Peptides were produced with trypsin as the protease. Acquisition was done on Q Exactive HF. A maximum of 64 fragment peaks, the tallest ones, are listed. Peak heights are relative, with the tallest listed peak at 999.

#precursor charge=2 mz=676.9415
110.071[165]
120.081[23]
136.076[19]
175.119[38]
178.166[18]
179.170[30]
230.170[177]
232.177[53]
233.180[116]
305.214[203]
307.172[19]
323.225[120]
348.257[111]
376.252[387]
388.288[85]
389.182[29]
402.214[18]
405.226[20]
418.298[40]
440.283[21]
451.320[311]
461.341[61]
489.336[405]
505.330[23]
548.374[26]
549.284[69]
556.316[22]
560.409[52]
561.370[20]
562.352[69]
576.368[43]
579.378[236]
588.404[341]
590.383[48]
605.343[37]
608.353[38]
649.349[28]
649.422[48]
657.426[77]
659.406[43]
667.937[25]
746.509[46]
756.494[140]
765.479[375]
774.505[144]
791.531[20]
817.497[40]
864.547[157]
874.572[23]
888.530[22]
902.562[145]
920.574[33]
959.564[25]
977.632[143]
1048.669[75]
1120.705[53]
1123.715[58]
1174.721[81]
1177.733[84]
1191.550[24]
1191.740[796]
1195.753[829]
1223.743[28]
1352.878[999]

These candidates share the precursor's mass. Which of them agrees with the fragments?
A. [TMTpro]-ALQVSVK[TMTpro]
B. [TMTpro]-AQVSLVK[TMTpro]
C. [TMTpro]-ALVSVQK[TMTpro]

(C)
Matched b and y ions stand at 6 for A, 4 for B and 10 for C.

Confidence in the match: confident, 98%
Explained peaks: cleaved tag = 305.214, a1 = 348.257, b1 = 376.252, y1 = 451.320, a2 = 461.341, b2 = 489.336, a3 = 560.409, y2-H2O = 561.370, y2-NH3 = 562.352, y2 = 579.378, b3 = 588.404, b4-H2O = 657.426, p-H2O++ = 667.937, a5 = 746.509, b5-H2O = 756.494, y4 = 765.479, b5 = 774.505, y5 = 864.547, a6 = 874.572, b6 = 902.562, y6 = 977.632, p = 1352.878